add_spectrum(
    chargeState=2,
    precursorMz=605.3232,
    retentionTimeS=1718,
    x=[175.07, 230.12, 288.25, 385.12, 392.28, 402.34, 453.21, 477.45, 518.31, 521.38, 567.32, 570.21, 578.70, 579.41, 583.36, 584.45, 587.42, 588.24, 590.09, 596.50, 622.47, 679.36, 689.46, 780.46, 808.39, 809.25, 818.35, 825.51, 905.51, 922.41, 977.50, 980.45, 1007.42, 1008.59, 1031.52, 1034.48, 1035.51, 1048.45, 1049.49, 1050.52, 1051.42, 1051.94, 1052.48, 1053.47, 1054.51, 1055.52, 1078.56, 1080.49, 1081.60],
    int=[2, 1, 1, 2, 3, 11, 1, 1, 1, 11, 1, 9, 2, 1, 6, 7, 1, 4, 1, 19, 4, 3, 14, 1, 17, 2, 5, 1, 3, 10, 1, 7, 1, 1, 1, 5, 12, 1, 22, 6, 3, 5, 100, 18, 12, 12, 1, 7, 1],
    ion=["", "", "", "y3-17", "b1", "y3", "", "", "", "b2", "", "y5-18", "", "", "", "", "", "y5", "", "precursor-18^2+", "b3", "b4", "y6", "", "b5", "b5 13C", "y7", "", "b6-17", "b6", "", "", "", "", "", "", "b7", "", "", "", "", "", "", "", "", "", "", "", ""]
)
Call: (tmtpro)-SETGENIR
Reliability: 99%
Modifications: a TMTpro tag on the N-terminus; Calculated mass: 1208.6322 Da; From protein: Stress-70 protein, mitochondrial (Hspa9, P38647); Residues: 627-634

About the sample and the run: organism=Mus musculus. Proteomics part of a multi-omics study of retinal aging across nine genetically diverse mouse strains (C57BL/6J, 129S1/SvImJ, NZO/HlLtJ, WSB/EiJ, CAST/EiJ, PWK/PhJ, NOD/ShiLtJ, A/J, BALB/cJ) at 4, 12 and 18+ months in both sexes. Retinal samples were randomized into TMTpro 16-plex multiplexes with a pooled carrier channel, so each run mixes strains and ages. Protease used: trypsin. Mass spectrometer: Orbitrap Eclipse. Fragmentation method: CID. Fragments were measured at unit resolution, so match them within 0.5 m/z.